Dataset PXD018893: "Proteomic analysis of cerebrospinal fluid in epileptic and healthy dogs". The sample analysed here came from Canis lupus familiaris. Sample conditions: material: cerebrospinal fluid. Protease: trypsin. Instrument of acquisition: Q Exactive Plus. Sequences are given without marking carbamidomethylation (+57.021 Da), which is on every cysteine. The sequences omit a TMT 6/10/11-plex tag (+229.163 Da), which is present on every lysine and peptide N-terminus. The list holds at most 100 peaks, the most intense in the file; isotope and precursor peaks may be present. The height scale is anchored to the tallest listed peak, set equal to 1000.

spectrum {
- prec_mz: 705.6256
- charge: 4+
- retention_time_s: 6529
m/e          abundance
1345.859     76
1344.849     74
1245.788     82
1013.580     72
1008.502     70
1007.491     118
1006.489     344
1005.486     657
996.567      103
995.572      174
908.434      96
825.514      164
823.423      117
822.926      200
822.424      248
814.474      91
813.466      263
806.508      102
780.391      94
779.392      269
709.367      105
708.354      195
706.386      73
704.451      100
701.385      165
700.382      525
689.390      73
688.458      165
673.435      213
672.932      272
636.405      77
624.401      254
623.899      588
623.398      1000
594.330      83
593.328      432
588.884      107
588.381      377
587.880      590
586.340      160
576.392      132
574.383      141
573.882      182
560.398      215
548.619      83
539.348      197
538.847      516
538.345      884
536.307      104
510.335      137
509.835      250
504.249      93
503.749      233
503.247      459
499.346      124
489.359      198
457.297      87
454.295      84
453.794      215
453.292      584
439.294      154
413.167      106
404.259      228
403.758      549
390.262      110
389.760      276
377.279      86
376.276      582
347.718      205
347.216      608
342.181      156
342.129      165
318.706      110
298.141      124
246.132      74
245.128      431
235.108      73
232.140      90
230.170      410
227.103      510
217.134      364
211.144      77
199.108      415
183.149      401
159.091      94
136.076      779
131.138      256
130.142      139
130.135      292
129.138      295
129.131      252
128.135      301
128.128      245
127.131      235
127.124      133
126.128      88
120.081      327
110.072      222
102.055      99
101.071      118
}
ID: NLENLLSYPEDFACVHQALK, probability 0.99
Modified residues: only the fixed ones | Elemental formula: C121[13C]8H201N29[15N]2O37S | Calculated monoisotopic mass: 2818.4729 Da | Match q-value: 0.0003 | Neutral mass: 2818.473 Da | Order not shown by the fragments: N1-L2, L6-S7, P9-E10, D11-V15
Assignments:
  101.071 Imm-Q
  102.055 Imm-E
  110.072 Imm-H
  120.081 Imm-F
  126.128 reporter ion
  127.124 reporter ion
  127.131 reporter ion
  128.128 reporter ion
  128.135 reporter ion
  129.131 reporter ion
  129.138 reporter ion
  130.135 reporter ion
  130.142 reporter ion
  131.138 reporter ion
  136.076 Imm-Y
  230.170 intact tag
  342.129 int PED
  376.276 y1
  377.279 y1 isotope
  457.297 b2
  489.359 y2
  548.619 y12+++
  560.398 y3
  586.340 b3
  688.458 y4
  700.382 b4
  701.385 b4 isotope
  709.367 y10++
  813.466 b5
  814.474 b5 isotope
  822.424 y12++
  822.926 y12++ isotope
  823.423 y12++ 2nd isotope
  825.514 y5
  995.572 b7-H2O
  996.567 b7-H2O isotope
  1013.580 b7